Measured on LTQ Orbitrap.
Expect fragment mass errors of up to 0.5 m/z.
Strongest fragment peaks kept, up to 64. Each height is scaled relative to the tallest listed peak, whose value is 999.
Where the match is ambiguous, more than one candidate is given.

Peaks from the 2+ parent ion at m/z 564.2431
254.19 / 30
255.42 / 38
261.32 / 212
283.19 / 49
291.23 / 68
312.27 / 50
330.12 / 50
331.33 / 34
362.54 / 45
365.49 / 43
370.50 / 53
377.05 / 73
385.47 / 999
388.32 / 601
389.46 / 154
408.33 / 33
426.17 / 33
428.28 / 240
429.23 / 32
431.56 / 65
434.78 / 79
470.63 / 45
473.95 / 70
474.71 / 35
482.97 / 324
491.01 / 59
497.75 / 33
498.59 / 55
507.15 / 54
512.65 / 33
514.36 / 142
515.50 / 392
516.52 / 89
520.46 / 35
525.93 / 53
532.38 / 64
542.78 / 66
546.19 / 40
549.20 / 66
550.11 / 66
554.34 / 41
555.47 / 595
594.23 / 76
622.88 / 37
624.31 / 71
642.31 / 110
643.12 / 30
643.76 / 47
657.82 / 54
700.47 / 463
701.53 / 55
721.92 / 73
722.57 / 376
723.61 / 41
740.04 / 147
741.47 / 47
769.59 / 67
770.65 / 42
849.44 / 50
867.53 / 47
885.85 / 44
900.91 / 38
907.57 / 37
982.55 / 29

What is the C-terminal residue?
It is lysine (K).

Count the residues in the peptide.
Its length is 10 residues.

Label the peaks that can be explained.
291.23 (y3+ +SGK) | 388.32 (y4+ +P) | 700.47 (y7+ +PSQ) | 867.53 (y8+ +S(ph)) | 482.97 (y9++ +P) | 261.32 (b2+ +YP) | 428.28 (b3+ +S(ph)) | 769.59 (y8-H3PO4+) | 849.44 (y8-H2O+) | 385.47 (y8-H3PO4++) | 330.12 (b3-H3PO4+) | 514.36 (b5-H3PO4+) | 594.23 (b5-H2O+) | 642.31 (b6-H3PO4+) | 515.50 (precursor-H3PO4++) | 555.47 (precursor-H2O++) | 389.46 (y4+ isotope) | 429.23 (b3+ isotope) | 643.12 (b6-H3PO4+ isotope) | 701.53 (y7+ isotope) | 770.65 (y8-H3PO4+ isotope)

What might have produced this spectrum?
YPS(ph)PSQPSGK
ID confidence: 0.99

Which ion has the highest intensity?
The signal at m/z 385.47 is annotated y8-H3PO4++: the last 8 residues (SPSQPSGK), charge 2+ after loss of phosphoric acid.

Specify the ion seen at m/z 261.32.
The ion b2+ accounts for m/z 261.32: the first 2 residues (YP), charge 1+.

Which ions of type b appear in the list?
b2 and b3.